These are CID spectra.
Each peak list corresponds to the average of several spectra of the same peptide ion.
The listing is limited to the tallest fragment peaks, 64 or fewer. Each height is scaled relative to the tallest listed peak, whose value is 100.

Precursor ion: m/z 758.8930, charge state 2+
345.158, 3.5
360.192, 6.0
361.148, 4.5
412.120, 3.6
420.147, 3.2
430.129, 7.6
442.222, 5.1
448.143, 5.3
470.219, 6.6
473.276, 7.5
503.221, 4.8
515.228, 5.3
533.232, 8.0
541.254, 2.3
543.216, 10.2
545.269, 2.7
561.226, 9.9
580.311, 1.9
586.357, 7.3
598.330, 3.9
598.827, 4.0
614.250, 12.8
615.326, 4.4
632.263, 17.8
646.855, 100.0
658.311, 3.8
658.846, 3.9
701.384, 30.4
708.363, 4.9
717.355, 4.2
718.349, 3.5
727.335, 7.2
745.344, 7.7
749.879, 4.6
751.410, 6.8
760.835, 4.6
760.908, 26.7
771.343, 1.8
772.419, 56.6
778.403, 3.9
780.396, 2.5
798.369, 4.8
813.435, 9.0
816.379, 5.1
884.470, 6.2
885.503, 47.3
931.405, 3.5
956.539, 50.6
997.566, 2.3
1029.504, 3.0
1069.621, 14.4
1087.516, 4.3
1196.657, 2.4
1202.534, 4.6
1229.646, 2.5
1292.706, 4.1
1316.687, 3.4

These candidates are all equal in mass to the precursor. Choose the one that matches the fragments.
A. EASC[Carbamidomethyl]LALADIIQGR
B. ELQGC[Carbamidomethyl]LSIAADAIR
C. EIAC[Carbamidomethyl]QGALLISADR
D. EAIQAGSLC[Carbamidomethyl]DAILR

Answer A: EASC[Carbamidomethyl]LALADIIQGR.

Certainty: near certain
Annotated peaks:
345.158 → int(C[Carbamidomethyl]LA)
360.192 → y3
361.148 → int(SC[Carbamidomethyl]L)
420.147 → a4
430.129 → b4-H2O
448.143 → b4
473.276 → y4
533.232 → a5
543.216 → b5-H2O
561.226 → b5
586.357 → y5
614.250 → b6-H2O
615.326 → y11++
632.263 → b6
658.846 → y12++
701.384 → y6
717.355 → a7
718.349 → a7 M+1
727.335 → b7-H2O
745.344 → b7
749.879 → p-H2O++
772.419 → y7
798.369 → b8-H2O
816.379 → b8
885.503 → y8
931.405 → b9
956.539 → y9
1069.621 → y10
1229.646 → y11
1316.687 → y12